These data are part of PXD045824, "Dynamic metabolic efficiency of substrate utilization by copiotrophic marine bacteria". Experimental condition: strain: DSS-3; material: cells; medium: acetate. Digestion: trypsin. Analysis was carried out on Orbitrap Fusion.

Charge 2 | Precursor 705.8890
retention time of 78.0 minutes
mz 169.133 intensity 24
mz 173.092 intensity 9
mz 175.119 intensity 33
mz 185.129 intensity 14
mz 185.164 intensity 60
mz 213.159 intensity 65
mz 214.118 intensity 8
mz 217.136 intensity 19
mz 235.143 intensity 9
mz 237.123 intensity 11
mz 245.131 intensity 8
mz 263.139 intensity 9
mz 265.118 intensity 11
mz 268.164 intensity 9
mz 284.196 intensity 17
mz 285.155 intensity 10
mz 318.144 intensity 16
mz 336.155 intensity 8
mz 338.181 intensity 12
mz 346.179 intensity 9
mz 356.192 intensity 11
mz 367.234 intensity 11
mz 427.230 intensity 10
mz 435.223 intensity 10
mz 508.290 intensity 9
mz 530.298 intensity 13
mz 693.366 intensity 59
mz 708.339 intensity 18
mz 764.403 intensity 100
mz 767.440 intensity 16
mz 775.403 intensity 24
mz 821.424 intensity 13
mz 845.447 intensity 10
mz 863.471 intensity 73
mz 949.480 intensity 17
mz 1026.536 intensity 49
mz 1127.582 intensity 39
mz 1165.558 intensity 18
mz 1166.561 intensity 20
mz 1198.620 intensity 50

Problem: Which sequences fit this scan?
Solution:
- VLATYVAGQAVYR (0.99)

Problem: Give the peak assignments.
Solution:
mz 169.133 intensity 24 [none]
mz 173.092 intensity 9 [AT internal]
mz 175.119 intensity 33 [y1]
mz 185.129 intensity 14 [LA internal]
mz 185.164 intensity 60 [a2]
mz 213.159 intensity 65 [b2]
mz 214.118 intensity 8 [none]
mz 217.136 intensity 19 [none]
mz 235.143 intensity 9 [YV-28 internal]
mz 237.123 intensity 11 [TY-28 internal]
mz 245.131 intensity 8 [none]
mz 263.139 intensity 9 [YV internal]
mz 265.118 intensity 11 [TY internal]
mz 268.164 intensity 9 [none]
mz 284.196 intensity 17 [b3]
mz 285.155 intensity 10 [none]
mz 318.144 intensity 16 [ATY-18 internal]
mz 336.155 intensity 8 [ATY internal]
mz 338.181 intensity 12 [y2]
mz 346.179 intensity 9 [none]
mz 356.192 intensity 11 [VAGQ internal]
mz 367.234 intensity 11 [b4-18]
mz 427.230 intensity 10 [none]
mz 435.223 intensity 10 [ATYV internal]
mz 508.290 intensity 9 [y4]
mz 530.298 intensity 13 [b5-18]
mz 693.366 intensity 59 [y6]
mz 708.339 intensity 18 [none]
mz 764.403 intensity 100 [y7]
mz 767.440 intensity 16 [none]
mz 775.403 intensity 24 [none]
mz 821.424 intensity 13 [none]
mz 845.447 intensity 10 [none]
mz 863.471 intensity 73 [y8]
mz 949.480 intensity 17 [none]
mz 1026.536 intensity 49 [y9]
mz 1127.582 intensity 39 [y10]
mz 1165.558 intensity 18 [none]
mz 1166.561 intensity 20 [none]
mz 1198.620 intensity 50 [y11]

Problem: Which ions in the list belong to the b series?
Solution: b2 and b3.

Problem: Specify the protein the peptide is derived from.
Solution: Dihydroorotase, multifunctional complex type (SPO0284, Q5LX78, Ruegeria pomeroyi), residues 415 to 427.

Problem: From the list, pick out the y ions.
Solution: y1, y2, y4, y6, y7, y8, y9, y10 and y11.